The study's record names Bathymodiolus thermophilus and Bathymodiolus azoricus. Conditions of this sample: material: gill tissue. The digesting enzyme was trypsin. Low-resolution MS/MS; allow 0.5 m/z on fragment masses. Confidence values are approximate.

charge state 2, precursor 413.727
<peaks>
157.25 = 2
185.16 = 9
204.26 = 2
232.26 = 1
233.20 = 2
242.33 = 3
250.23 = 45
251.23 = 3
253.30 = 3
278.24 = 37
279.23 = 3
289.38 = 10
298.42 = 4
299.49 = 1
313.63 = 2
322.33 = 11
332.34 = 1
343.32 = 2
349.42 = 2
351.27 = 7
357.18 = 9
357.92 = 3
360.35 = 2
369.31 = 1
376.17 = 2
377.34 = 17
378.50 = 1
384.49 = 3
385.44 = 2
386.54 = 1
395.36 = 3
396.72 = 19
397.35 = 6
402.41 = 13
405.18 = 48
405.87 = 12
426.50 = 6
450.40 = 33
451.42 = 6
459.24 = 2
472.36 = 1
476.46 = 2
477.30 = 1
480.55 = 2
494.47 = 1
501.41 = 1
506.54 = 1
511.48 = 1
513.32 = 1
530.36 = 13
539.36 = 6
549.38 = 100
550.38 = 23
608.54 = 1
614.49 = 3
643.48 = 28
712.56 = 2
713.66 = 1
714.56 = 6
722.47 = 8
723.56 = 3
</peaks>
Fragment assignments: y3 at 351.27, y4 at 450.40, y5 at 549.38, y6 at 712.56, y6^2 at 357.18, b2 at 278.24, b3 at 377.34, b3-NH3 at 360.35, b4-NH3 at 459.24, a2 at 250.23, p-H2O^2 at 405.18, b3 13C at 378.50, y4 13C at 451.42, y5 13C at 550.38
Leading candidate: NYVVFGK [99%]
Formula: C40H59N9O10
Backbone bonds with an ion: 4 of 6
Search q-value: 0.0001